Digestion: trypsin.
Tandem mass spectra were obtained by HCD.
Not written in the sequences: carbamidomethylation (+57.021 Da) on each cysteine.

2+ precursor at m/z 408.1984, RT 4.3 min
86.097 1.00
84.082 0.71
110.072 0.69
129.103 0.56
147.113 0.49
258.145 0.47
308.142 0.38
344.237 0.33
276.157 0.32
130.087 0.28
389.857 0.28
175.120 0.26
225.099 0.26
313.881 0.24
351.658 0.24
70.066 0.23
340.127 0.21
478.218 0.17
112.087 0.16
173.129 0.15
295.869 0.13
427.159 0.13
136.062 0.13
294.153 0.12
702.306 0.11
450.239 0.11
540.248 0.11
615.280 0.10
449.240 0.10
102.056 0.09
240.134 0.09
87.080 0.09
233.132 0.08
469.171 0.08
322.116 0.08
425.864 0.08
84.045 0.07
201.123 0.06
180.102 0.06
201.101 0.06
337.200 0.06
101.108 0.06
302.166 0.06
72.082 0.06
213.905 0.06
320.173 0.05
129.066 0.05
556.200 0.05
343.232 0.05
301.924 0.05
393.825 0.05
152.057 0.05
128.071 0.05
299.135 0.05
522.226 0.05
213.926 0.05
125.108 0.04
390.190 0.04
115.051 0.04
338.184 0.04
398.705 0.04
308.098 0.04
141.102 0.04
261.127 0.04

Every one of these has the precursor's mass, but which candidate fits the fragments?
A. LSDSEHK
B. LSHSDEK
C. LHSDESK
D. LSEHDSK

B: LSHSDEK.

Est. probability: 95%
Peak identities: 86.10 -> imm. L/I; 84.08 -> imm. K-NH3; 110.07 -> imm. H; 129.10 -> y1-H2O; 147.11 -> y1; 258.15 -> y2-H2O; 308.14 -> y5++; 276.16 -> y2; 130.09 -> y1-NH3; 225.10 -> int SH; 351.66 -> y6++; 340.13 -> int HSD; 478.22 -> y4; 173.13 -> a2; 427.16 -> int SHSD; 702.31 -> y6; 540.25 -> b5; 615.28 -> y5; 102.06 -> imm. E; 469.17 -> int HSDE; 322.12 -> int HSD-H2O; 84.05 -> imm. E-H2O; 201.12 -> b2; 101.11 -> imm. K; 320.17 -> b3-H2O; 299.14 -> y5-H2O++; 338.18 -> b3